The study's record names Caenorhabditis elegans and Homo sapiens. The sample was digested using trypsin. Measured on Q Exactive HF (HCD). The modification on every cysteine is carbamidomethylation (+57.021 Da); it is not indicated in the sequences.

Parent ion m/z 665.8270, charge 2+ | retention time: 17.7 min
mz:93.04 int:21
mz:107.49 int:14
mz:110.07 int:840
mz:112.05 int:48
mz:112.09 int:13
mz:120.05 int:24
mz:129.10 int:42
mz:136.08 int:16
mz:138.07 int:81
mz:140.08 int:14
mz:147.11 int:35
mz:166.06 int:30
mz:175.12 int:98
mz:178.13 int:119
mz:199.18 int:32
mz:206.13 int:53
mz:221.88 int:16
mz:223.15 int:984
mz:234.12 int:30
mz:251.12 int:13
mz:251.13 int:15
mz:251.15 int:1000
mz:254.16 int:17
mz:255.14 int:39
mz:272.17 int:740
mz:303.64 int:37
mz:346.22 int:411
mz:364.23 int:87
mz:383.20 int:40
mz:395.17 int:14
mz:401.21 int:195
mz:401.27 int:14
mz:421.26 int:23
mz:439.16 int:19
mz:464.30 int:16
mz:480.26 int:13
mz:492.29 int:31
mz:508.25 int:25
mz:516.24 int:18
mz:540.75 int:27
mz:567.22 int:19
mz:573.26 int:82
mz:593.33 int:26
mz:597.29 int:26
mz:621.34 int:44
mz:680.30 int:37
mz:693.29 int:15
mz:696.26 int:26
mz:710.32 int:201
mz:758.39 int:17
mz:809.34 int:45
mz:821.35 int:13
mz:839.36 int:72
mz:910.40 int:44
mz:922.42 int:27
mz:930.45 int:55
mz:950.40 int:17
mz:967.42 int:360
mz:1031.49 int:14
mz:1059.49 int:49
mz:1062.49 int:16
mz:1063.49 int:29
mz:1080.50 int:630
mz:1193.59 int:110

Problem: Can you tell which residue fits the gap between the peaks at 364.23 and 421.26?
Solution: Gap: 57.03 | Match: glycine (G) | Residue mass: 57.02

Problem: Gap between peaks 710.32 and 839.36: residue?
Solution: Observed 129.04, residue mass 129.04, matched to glutamate (E).

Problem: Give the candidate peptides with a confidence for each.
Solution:
1) HLLGAEHGDEPR [confident]

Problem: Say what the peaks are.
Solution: immonium H at 110.07 | immonium R-NH3 at 112.09 | y(1) at 175.12 | a(2) at 223.15 | b(2) at 251.15 | y(2)-H2O at 254.16 | y(2)-NH3 at 255.14 | y(2) at 272.17 | b(3)-H2O at 346.22 | b(3) at 364.23 | y(3)-H2O at 383.20 | GAEH internal at 395.17 | y(3) at 401.21 | b(4) at 421.26 | EHGD internal at 439.16 | a(5) at 464.30 | b(5) at 492.29 | y(4) at 516.24 | y(10)++ at 540.75 | y(5) at 573.26 | y(11)++ at 597.29 | b(6) at 621.34 | y(6)-NH3 at 693.29 | y(6) at 710.32 | b(7) at 758.39 | y(7)-H2O at 821.35 | y(7) at 839.36 | y(8) at 910.40 | b(9) at 930.45 | y(9)-NH3 at 950.40 | y(9) at 967.42 | a(10) at 1031.49 | b(10) at 1059.49 | y(10)-H2O at 1062.49 | y(10)-NH3 at 1063.49 | y(10) at 1080.50 | y(11) at 1193.59

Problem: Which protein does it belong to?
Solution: WD repeat-containing protein 18 (WDR18, Q9BV38, Homo sapiens), residues 342 to 353.

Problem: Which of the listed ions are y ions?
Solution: y1, y2, y3, y4, y5, y6, y7, y8, y9, y10 and y11.

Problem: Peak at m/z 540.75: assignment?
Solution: m/z 540.75: y(10)++, the last 10 residues (LGAEHGDEPR), charge 2+.